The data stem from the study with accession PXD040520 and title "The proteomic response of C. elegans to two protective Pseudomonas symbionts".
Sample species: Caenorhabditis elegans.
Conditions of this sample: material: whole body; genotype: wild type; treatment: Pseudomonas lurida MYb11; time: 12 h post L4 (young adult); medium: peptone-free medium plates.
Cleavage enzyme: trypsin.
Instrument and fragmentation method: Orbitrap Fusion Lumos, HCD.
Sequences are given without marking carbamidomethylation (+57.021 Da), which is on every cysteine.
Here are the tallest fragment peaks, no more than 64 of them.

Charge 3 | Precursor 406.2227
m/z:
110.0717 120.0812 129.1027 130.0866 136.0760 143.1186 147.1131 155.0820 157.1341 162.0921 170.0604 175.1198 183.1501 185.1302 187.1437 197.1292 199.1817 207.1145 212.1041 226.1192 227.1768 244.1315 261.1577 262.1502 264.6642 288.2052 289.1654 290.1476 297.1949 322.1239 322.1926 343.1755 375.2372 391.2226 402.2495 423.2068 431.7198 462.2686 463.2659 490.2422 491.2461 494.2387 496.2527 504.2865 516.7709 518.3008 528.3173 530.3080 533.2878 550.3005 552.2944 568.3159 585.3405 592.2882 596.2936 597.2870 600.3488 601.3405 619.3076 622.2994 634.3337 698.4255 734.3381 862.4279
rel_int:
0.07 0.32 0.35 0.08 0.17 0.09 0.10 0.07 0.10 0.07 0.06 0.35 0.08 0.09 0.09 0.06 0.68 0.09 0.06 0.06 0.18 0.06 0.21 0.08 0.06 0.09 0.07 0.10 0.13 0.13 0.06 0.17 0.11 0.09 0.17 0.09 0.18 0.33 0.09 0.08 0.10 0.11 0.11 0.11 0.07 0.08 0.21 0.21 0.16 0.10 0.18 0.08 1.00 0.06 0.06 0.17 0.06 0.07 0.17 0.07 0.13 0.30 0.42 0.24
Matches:
1) LAGIKDDELSR, probability 99%
Chemical formula: C51H89N15O19; Calculated monoisotopic mass: 1215.6459 Da; Matched intensity: 23%; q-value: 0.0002; Taxon: Caenorhabditis elegans
Fragment matches:
a2+ 157.1341
y1+ 175.1198
b2+ 185.1302
y4-NH3++ 244.1315
y2+ 262.1502
y3+ 375.2372
y7-NH3++ 423.2068
y7++ 431.7198
y4+ 504.2865
y9++ 516.7709
y10++ 552.2944
y5+ 619.3076
y6+ 734.3381
y7+ 862.4279